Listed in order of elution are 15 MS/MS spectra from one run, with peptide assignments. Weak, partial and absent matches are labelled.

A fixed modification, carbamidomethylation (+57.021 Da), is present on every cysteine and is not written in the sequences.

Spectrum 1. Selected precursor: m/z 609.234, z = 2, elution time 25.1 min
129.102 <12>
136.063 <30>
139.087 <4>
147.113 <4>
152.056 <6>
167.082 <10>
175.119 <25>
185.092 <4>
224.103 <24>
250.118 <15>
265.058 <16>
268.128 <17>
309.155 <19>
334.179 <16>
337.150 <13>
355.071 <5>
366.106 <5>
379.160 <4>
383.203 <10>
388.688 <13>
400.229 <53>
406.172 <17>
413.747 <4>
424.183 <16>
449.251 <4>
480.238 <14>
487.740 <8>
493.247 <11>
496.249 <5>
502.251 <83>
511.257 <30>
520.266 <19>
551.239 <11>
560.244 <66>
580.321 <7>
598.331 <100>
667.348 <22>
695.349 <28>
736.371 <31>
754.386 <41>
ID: S(ph)PTSS(ph)PTPQR
ID confidence: 95%
Theoretical neutral mass: 1216.4526 Da | Residues the ladder does not order: S1-P2, S4-S5, P6-T7, P8-Q9
Fragment ions: 175.119 is y1; 400.229 is y3; 598.331 is y5; 265.058 is b2; 366.106 is b3; 383.203 is y3-NH3; 580.321 is y5-H2O; 667.348 is y6-H3PO4; 334.179 is y6-H3PO4^2; 754.386 is y7-H3PO4; 167.082 is b2-H3PO4; 268.128 is b3-H3PO4; 560.244 is parent-H3PO4^2

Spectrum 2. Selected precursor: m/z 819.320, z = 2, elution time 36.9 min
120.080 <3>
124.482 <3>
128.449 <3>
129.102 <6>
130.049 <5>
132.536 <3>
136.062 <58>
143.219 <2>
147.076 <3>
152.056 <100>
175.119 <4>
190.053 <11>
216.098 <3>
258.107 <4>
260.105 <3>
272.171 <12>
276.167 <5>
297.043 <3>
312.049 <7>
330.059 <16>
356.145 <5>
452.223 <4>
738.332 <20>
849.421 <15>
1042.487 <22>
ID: (ac)-M(ox)ETMAS(ph)PGKDNYR
ID confidence: 85%
Theoretical neutral mass: 1636.6263 Da | Residues the ladder does not order: E2-S6, P7-D10, N11-Y12
Fragment ions: 175.119 is y1; 452.223 is y3; 849.421 is y7; 190.053 is b1; 356.145 is b3-CH4SO

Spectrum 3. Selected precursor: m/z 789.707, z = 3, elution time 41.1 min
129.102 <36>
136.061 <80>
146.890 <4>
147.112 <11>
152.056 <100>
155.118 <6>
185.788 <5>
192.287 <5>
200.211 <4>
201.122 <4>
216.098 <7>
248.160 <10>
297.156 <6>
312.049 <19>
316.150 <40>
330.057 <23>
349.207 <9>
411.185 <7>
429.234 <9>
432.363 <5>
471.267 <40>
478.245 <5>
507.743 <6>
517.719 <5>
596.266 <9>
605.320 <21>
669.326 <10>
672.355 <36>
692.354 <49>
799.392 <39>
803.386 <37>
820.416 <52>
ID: SDILKDPPS(ph)EANSIQSANATTK
ID confidence: 50%
Also possible: SDILKDPPSEANS(ph)IQSANATTK (40%)
These differ only in where the modification sits.
Fragment ions under the best match: 147.112 is y1; 248.160 is y2; 349.207 is y3; 605.320 is y6; 692.354 is y7; 820.416 is y8; 316.150 is b3; 429.234 is b4; 672.355 is b6; 129.102 is y1-H2O; 803.386 is y8-NH3; 799.392 is y16-H3PO4^2; 201.122 is internal SI; 216.098 is internal QS

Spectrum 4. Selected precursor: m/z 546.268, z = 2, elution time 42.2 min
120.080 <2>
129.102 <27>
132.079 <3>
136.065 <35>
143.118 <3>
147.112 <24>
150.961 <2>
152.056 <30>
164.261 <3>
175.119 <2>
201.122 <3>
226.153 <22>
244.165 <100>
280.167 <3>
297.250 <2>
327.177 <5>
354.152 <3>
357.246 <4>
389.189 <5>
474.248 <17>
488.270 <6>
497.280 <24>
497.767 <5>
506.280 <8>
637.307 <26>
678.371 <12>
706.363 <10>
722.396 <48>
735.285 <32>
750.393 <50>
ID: RTS(ph)FYLPK
ID confidence: 65%
Also possible: RT(ph)SFYLPK (30%)
These differ only in where the modification sits.
Fragment ions under the best match: 147.112 is y1; 244.165 is y2; 357.246 is y3; 735.285 is b5; 129.102 is y1-H2O; 226.153 is y2-H2O; 327.177 is b3-H3PO4; 474.248 is b4-H3PO4; 637.307 is b5-H3PO4; 750.393 is b6-H3PO4; 497.280 is parent-H3PO4^2; 120.080 is immonium F

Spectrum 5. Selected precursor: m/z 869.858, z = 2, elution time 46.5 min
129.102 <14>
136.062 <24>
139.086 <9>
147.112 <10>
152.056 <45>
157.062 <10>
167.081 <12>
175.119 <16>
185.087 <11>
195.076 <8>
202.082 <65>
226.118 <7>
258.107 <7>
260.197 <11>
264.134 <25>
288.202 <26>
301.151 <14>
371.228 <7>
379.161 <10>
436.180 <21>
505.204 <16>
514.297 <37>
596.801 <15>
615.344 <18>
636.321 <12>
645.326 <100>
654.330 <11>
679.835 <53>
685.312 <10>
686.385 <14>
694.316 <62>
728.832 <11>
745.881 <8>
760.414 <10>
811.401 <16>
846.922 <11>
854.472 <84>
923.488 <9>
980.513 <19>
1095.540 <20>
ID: SPS(ph)PPDGS(ph)PAATPEIR
ID confidence: 65%
Also possible: S(ph)PSPPDGS(ph)PAATPEIR (35%)
These differ only in where the modification sits.
Fragment ions under the best match: 175.119 is y1; 288.202 is y2; 514.297 is y4; 615.344 is y5; 686.385 is y6; 854.472 is y8; 694.316 is y13^2; 923.488 is y9-H3PO4; 980.513 is y10-H3PO4; 1095.540 is y11-H3PO4; 596.801 is y12-H3PO4^2; 645.326 is y13-H3PO4^2; 685.312 is y13-H2O^2; 728.832 is y14-H3PO4^2; 167.081 is b2-H2O

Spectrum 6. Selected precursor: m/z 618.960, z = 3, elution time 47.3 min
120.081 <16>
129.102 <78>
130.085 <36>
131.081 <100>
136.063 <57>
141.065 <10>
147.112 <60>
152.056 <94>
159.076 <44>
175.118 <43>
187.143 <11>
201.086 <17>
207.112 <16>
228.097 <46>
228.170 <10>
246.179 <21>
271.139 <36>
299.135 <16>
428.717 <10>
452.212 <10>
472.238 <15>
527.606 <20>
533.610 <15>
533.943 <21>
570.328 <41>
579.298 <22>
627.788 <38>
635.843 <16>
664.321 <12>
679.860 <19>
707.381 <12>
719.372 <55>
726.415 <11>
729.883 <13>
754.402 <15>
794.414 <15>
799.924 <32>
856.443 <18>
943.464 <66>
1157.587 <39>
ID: SAS(ph)ATSLTLSHCVDVVK
ID confidence: 90%
Also possible: S(ph)ASATSLTLSHCVDVVK (5%)
These differ only in where the modification sits.
Theoretical neutral mass: 1853.8594 Da | Residues the ladder does not order: S1-A2, S3-A4, T5-S6, T8-L9, C12-V15
Fragment ions under the best match: 147.112 is y1; 246.179 is y2; 719.372 is y6; 856.443 is y7; 428.717 is y7^2; 943.464 is y8; 472.238 is y8^2; 1157.587 is y10; 579.298 is y10^2; 635.843 is y11^2; 729.883 is y13^2; 159.076 is b2; 129.102 is y1-H2O; 130.085 is y1-NH3; 228.170 is y2-H2O; 799.924 is y15-H3PO4^2; 141.065 is b2-H2O; 228.097 is b3-H3PO4; 299.135 is b4-H3PO4; 131.081 is a2

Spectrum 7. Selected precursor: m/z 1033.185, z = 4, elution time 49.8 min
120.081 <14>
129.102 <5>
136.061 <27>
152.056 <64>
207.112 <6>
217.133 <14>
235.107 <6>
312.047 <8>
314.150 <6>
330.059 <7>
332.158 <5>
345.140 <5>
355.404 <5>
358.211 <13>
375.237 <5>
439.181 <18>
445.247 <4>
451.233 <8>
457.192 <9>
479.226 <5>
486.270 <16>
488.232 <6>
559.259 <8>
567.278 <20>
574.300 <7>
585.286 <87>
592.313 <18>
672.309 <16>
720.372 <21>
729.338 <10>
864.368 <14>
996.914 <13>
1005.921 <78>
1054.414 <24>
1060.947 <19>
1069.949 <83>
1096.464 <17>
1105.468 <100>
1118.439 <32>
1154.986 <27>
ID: FSPFLQTAEDNTQDEVAGAPADHHGPS(ph)DEEQGSPPEDK
ID confidence: 80%
Also possible: FSPFLQTAEDNTQDEVAGAPADHHGPSDEEQGS(ph)PPEDK (5%)
These differ only in where the modification sits.
Fragment ions under the best match: 488.232 is y4; 585.286 is y5; 672.309 is y6; 729.338 is y7; 235.107 is b2; 332.158 is b3; 479.226 is b4; 592.313 is b5; 720.372 is b6; 129.102 is y1-H2O; 567.278 is y5-H2O; 864.368 is y16-H3PO4^2; 1005.921 is y19-H3PO4^2; 1069.949 is y21-H3PO4^2; 1105.468 is y22-H3PO4^2; 1154.986 is y23-H3PO4^2; 314.150 is b3-H2O; 574.300 is b5-H2O; 207.112 is a2; 451.233 is a4; 345.140 is internal TQD; 358.211 is internal PFL; 439.181 is internal PPED; 486.270 is internal PFLQ; 120.081 is immonium F

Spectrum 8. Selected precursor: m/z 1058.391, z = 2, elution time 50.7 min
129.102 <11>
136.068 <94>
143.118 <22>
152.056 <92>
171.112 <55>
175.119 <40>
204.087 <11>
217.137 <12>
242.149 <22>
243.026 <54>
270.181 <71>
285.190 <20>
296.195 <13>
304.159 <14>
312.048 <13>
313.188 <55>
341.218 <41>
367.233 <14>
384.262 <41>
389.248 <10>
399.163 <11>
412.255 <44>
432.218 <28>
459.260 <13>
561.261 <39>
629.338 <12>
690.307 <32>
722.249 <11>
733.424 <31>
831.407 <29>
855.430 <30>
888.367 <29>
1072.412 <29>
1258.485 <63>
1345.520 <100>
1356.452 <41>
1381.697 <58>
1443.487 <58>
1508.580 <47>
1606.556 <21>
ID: GLVAAYSGES(ph)DS(ph)EEEQER
ID confidence: 95%
Theoretical neutral mass: 2114.7719 Da | Residues the ladder does not order: G1-L2, Y6-E13
Fragment ions: 175.119 is y1; 304.159 is y2; 432.218 is y3; 561.261 is y4; 690.307 is y5; 171.112 is b2; 270.181 is b3; 341.218 is b4; 412.255 is b5; 888.367 is y7-H3PO4; 1356.452 is y11-H3PO4; 1443.487 is y12-H3PO4; 722.249 is y12-H3PO4^2; 1606.556 is y13-H3PO4; 143.118 is a2; 384.262 is a5; 242.149 is internal VAA

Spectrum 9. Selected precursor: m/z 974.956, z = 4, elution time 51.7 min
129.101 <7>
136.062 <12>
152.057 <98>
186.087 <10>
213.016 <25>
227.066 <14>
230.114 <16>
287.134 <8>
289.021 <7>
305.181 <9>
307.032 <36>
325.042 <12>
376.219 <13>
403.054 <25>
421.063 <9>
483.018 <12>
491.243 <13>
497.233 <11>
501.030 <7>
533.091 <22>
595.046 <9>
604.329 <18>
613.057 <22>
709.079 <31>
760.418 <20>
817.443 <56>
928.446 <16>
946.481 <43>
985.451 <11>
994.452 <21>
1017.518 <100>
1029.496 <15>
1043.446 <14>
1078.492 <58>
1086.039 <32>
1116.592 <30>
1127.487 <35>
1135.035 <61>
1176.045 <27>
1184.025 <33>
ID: S(ph)LDGAAAVDSADRS(ph)PRPTSAPAITQGQVAEGGVLDASAK
ID confidence: 30%
Also possible: SLDGAAAVDS(ph)ADRS(ph)PRPTSAPAITQGQVAEGGVLDASAK (20%); SLDGAAAVDSADRS(ph)PRPT(ph)SAPAITQGQVAEGGVLDASAK (10%); SLDGAAAVDSADRS(ph)PRPTS(ph)APAITQGQVAEGGVLDASAK (5%)
These differ only in where the modification sits.
Fragment ions under the best match: 305.181 is y3; 376.219 is y4; 491.243 is y5; 604.329 is y6; 760.418 is y8; 817.443 is y9; 946.481 is y10; 1017.518 is y11; 1116.592 is y12; 1043.446 is b20^2; 1127.487 is b22^2; 1184.025 is b23^2; 129.101 is y1-H2O; 497.233 is b6-H3PO4; 994.452 is b20-H3PO4^2; 1078.492 is b22-H3PO4^2; 1135.035 is b23-H3PO4^2; 186.087 is internal QG; 230.114 is internal TQ; 287.134 is internal TQG

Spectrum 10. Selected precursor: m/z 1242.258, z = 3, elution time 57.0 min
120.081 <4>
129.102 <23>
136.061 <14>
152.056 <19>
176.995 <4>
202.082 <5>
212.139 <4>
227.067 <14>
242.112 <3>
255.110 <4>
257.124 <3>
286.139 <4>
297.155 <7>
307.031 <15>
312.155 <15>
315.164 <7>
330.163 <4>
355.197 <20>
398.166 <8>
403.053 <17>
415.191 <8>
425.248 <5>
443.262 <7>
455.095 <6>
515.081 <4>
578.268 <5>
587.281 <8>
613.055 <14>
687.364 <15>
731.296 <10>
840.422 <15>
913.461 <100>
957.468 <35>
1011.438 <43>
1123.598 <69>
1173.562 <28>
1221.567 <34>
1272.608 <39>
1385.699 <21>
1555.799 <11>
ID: VGGTKPAGGDFGEVLNSAANASATTTEPLPEKTQES(ph)L
ID confidence: 60%
Also possible: VGGTKPAGGDFGEVLNSAANASATTTEPLPEKT(ph)QESL (30%)
These differ only in where the modification sits.
Fragment ions under the best match: 1011.438 is y8; 1221.567 is y10; 315.164 is b4; 443.262 is b5; 840.422 is b10; 1173.562 is b13; 587.281 is b13^2; 1272.608 is b14; 1385.699 is b15; 957.468 is b21^2; 330.163 is y3-H3PO4; 687.364 is y6-H3PO4; 913.461 is y8-H3PO4; 1123.598 is y10-H3PO4; 1555.799 is y14-H3PO4; 297.155 is b4-H2O; 425.248 is b5-H2O; 578.268 is b13-H2O^2; 129.102 is a2; 202.082 is internal NS; 257.124 is internal AAN; 286.139 is internal GEV; 355.197 is internal PEK; 398.166 is internal PAGGD; 120.081 is immonium F

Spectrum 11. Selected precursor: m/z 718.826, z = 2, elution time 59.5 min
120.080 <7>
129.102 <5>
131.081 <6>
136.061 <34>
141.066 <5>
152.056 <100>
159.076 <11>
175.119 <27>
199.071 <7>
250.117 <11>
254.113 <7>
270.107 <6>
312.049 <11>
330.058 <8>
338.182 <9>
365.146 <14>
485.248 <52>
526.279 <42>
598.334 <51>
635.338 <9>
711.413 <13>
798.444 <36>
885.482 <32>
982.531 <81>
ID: ASES(ph)PSSLIFYR
ID confidence: 98%
Theoretical neutral mass: 1435.6385 Da | Residues the ladder does not order: A1-S2, E3-S4
Fragment ions: 175.119 is y1; 338.182 is y2; 485.248 is y3; 598.334 is y4; 711.413 is y5; 798.444 is y6; 885.482 is y7; 982.531 is y8; 159.076 is b2; 526.279 is y9-H3PO4^2; 141.066 is b2-H2O; 270.107 is b3-H2O; 131.081 is a2; 120.080 is immonium F

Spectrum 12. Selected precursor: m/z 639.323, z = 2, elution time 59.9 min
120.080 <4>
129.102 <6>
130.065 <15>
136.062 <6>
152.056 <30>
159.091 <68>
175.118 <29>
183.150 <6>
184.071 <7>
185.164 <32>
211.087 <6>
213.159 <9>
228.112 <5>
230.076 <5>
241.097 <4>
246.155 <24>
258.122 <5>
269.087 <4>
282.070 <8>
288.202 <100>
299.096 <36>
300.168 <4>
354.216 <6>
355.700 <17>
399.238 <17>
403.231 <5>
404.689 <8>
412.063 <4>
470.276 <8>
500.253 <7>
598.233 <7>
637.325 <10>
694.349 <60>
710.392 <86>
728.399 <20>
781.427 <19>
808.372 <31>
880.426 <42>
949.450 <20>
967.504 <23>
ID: VIWAPLGGGT(ph)AR
ID confidence: 99%
Theoretical neutral mass: 1276.6329 Da | Residues the ladder does not order: V1-I2, P5-L6, G7-T10
Fragment ions: 175.118 is y1; 246.155 is y2; 598.233 is y6; 808.372 is y8; 404.689 is y8^2; 213.159 is b2; 399.238 is b3; 470.276 is b4; 500.253 is y6-H3PO4; 710.392 is y8-H3PO4; 355.700 is y8-H3PO4^2; 781.427 is y9-H3PO4; 967.504 is y10-H3PO4; 185.164 is a2; 258.122 is internal WA; 300.168 is internal IW; 159.091 is immonium W

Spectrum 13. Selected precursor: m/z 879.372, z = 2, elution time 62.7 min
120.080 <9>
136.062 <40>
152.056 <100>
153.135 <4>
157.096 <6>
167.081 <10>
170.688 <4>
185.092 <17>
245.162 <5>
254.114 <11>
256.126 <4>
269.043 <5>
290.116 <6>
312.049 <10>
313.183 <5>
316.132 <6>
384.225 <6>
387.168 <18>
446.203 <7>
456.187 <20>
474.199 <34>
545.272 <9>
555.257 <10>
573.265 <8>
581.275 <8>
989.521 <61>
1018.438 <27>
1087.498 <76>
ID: SPSMAVPS(ph)PGWVAS(ph)PK
ID confidence: 90%
Theoretical neutral mass: 1756.7297 Da | Residues the ladder does not order: S1-P2, S3-A5, P7-W11, V12-K16
Fragment ions: 581.275 is y5; 185.092 is b2; 474.199 is b5; 573.265 is b6; 313.183 is y3-H3PO4; 384.225 is y4-H3PO4; 1087.498 is y10-H3PO4; 167.081 is b2-H2O; 254.114 is b3-H2O; 456.187 is b5-H2O; 555.257 is b6-H2O; 157.096 is a2; 446.203 is a5; 545.272 is a6; 290.116 is internal SMA; 316.132 is internal PSM; 387.168 is internal PSMA

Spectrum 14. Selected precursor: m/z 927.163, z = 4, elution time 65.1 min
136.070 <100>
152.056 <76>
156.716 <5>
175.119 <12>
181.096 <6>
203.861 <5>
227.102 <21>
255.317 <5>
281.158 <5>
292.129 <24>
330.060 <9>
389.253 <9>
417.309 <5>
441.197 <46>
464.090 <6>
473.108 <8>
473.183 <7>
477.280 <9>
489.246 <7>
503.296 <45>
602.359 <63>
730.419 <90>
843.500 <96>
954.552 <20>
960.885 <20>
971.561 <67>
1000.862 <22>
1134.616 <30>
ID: RKGSDDDGGDS(ph)PVQDIDT(ph)PEVDLYQLQVNTLR
ID confidence: 45%
Also possible: RKGS(ph)DDDGGDS(ph)PVQDIDTPEVDLYQLQVNTLR (35%); RKGS(ph)DDDGGDSPVQDIDT(ph)PEVDLYQLQVNTLR (5%)
These differ only in where the modification sits.
Fragment ions under the best match: 175.119 is y1; 389.253 is y3; 503.296 is y4; 602.359 is y5; 730.419 is y6; 843.500 is y7; 971.561 is y8; 1134.616 is y9; 954.552 is y8-NH3; 477.280 is y8-H2O^2; 960.885 is b18-H3PO4^2; 1000.862 is b18-H2O^2; 227.102 is internal PE; 292.129 is internal YQ; 441.197 is internal PEVD

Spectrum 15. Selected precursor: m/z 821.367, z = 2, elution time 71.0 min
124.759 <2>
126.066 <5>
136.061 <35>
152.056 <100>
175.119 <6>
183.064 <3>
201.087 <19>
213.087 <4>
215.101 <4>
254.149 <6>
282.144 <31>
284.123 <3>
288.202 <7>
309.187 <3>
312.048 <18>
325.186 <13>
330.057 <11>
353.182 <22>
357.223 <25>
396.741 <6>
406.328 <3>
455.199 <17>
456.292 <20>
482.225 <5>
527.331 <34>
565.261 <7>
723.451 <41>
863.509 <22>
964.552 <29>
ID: (pyro)-QGLAETAS(ph)PVAVS(ph)LR
ID confidence: 65%
Also possible: (pyro)-QGLAET(ph)ASPVAVS(ph)LR (35%)
These differ only in where the modification sits.
Fragment ions under the best match: 175.119 is y1; 288.202 is y2; 455.199 is y3; 282.144 is b3; 353.182 is b4; 482.225 is b5; 357.223 is y3-H3PO4; 456.292 is y4-H3PO4; 527.331 is y5-H3PO4; 723.451 is y7-H3PO4; 565.261 is b6-H2O; 254.149 is a3; 325.186 is a4; 201.087 is internal AE

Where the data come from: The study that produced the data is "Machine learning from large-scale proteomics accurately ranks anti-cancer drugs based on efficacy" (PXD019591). Source organism: Homo sapiens. Sample details: material: cancer cell line. Digestion enzyme: trypsin. Data acquired on Q Exactive Plus.